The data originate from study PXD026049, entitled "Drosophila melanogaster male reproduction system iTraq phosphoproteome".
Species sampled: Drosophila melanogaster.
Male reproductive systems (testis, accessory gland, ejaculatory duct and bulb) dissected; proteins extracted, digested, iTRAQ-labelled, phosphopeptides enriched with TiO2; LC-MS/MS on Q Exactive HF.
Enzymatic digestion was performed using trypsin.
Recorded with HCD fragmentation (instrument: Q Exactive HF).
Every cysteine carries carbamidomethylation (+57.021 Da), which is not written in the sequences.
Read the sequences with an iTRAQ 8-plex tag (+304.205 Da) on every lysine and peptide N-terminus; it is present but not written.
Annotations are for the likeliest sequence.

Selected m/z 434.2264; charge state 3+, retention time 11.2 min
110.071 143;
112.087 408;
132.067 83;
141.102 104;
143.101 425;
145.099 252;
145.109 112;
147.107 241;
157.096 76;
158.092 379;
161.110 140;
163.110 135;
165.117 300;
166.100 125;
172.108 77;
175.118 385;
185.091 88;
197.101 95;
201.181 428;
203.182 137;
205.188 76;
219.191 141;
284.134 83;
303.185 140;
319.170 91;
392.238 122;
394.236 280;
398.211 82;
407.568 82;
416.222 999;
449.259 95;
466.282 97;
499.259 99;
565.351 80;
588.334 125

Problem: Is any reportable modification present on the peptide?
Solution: Yes, it carries phosphorylation on T5.

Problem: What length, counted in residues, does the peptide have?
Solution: It has 9 residues.

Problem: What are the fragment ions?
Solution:
175.118	y1
319.170	y3
416.222	y4
392.238	b1
449.259	b2
303.185	b3^2
158.092	y1-NH3
398.211	y4-H2O
499.259	y5-H3PO4
588.334	b3-NH3
394.236	b5-H3PO4^2
157.096	int. PS-CO
185.091	int. PS
112.087	immonium R-NH3

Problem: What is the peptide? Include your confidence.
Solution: SGRVT(ph)PSGR (prob. 99%)

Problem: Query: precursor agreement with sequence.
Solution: The error is -2.3 ppm relative to the theoretical m/z of 434.2274.

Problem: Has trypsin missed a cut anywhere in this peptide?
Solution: Yes, 1: after R3.